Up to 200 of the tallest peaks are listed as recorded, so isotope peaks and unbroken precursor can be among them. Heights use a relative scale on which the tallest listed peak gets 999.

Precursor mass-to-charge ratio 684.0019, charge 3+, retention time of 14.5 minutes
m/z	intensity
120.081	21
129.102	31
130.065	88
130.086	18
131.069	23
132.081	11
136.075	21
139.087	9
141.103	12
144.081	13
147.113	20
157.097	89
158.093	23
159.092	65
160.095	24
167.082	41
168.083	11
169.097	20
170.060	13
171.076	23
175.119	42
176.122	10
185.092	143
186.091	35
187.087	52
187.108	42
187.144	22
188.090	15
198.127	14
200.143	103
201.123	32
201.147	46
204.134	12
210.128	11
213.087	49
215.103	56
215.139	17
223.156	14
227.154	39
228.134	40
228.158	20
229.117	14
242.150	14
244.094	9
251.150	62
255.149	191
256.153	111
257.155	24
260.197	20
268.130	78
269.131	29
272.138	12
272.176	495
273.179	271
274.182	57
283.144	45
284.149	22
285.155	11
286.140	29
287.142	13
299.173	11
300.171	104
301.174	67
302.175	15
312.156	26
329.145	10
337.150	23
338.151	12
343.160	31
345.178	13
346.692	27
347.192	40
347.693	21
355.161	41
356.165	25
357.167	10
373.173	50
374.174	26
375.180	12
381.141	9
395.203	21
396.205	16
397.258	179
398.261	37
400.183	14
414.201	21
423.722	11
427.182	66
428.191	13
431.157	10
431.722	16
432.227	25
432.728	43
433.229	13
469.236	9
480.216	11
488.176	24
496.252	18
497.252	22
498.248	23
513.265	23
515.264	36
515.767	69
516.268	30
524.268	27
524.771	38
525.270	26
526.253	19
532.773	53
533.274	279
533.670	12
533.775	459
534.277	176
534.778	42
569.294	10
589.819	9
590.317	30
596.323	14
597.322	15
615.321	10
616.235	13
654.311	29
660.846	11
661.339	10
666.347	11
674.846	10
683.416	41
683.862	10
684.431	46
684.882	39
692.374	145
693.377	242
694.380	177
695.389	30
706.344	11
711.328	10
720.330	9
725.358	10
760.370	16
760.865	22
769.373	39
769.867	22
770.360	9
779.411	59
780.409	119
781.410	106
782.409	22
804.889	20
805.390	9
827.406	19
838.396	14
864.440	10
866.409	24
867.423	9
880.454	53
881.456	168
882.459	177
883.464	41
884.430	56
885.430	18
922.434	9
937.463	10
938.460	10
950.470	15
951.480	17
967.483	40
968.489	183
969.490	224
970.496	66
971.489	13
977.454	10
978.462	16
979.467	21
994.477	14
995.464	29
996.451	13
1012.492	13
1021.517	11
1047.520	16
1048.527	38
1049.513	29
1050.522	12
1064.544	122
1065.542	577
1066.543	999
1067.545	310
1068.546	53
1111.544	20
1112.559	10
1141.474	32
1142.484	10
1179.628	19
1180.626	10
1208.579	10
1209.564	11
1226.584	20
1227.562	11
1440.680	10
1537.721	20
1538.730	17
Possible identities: {"VDINAPDVDVQGPDW[Dioxidation]HLK": "40%"}
Measured neutral mass: 2048.984 Da
Annotation:
129.10	y1-H2O
130.09	y1-NH3
147.11	y1
159.09	imm W
187.11	a2
215.10	b2
260.20	y2
397.26	y3
398.26	y3 iso1
414.20	y6++
513.27	b5
615.32	y4
654.31	y11-H2O++
725.36	b7
760.37	y13-H2O++
760.87	y13-NH3++
769.37	y13++
804.89	y14++
805.39	y14++ iso1
827.41	y6
866.41	y7-H2O
884.43	y7
885.43	y7 iso1
994.48	y8-H2O
995.46	y8-NH3
1012.49	y8
1111.54	y9
1208.58	y10-H2O
1209.56	y10-NH3
1226.58	y10
1440.68	y12
1537.72	y13
1538.73	y13 iso1

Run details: The protein sample was treated with trypsin for digestion. Method used for fragmentation: HCD.